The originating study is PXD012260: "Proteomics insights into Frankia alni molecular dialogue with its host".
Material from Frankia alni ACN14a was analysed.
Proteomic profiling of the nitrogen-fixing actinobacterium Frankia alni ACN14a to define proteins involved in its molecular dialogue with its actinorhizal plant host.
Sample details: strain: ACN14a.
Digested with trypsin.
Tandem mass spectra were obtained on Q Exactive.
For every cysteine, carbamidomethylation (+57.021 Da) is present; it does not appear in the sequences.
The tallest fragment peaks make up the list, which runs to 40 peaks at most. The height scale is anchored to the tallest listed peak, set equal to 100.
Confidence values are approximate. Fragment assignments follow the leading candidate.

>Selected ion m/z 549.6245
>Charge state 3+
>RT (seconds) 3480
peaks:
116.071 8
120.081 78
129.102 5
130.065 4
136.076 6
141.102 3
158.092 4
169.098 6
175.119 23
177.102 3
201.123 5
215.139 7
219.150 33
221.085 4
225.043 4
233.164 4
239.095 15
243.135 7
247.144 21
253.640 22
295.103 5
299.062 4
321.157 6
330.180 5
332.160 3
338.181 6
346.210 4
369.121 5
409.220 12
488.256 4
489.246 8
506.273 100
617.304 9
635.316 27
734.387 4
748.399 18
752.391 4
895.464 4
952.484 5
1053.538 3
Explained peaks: 175.12 = y1, 338.18 = y2, 409.22 = y3, 506.27 = y4, 253.64 = y4^2, 635.32 = y5, 748.40 = y6, 895.46 = y7, 952.48 = y8, 1053.54 = y9, 247.14 = b2, 346.21 = b3, 158.09 = y1-NH3, 321.16 = y2-NH3, 489.25 = y4-NH3, 617.30 = y5-H2O, 734.39 = b7-H2O, 219.15 = a2, 141.10 = internal PA-CO, 169.10 = internal PA, 215.14 = internal LE-CO, 243.14 = internal LE, 332.16 = internal PAY, 120.08 = Imm-F, 136.08 = Imm-Y
Putative peptide: FVVFTTGFLEPAYR 0.99
Elemental formula: C81H115N17O20
Calculated mass: 1645.8504 Da
Precursor mass error: +0.8 ppm
Explained intensity: 84%
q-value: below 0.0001
Protein: GTPase Der (der, Q0RNI4)
Organism: Frankia alni
Neutral mass: 1645.852 Da
Order taken from the database: F1-V2, F4-T5